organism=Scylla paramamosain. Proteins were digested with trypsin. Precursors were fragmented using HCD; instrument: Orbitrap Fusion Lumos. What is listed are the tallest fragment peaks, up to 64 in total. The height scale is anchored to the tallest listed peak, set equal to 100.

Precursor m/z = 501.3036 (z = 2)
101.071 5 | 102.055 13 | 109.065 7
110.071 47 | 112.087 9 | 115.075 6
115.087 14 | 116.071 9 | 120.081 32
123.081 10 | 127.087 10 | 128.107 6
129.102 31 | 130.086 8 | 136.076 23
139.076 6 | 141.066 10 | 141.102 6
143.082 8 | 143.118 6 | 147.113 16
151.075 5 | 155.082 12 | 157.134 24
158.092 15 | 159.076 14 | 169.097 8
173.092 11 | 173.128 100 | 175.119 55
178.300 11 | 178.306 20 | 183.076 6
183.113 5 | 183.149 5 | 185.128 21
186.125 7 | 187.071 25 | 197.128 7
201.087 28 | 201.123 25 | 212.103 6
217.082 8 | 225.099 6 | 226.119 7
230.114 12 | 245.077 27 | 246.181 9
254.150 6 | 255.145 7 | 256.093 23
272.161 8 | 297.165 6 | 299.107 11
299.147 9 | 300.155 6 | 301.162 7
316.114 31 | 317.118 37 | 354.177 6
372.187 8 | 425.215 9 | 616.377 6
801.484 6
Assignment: SIAAATGALVK - good
Modifications: none | Chemical formula: C44H80N12O14 | Theoretical neutral mass: 1000.5917 Da | Mass error: +0.9 ppm | Matched intensity: 22% | Bond coverage: 4 of 10 | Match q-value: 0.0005 | From protein: Talin-2 (O3P69_000954, A0AAW0UWY4) | Location: 2369-2379 | Protein's organism: Scylla paramamosain | Measured neutral mass: 1000.593 Da | Stretches of unproven order: S1-I2, A4-L9
Ion assignments: 173.128 is a(2) | 129.102 is y(1)-H2O | 201.123 is b(2) | 147.113 is y(1) | 246.181 is y(2) | 130.086 is y(1)-NH3 | 272.161 is b(3) | 801.484 is y(9) | 254.150 is b(3)-H2O | 183.113 is b(2)-H2O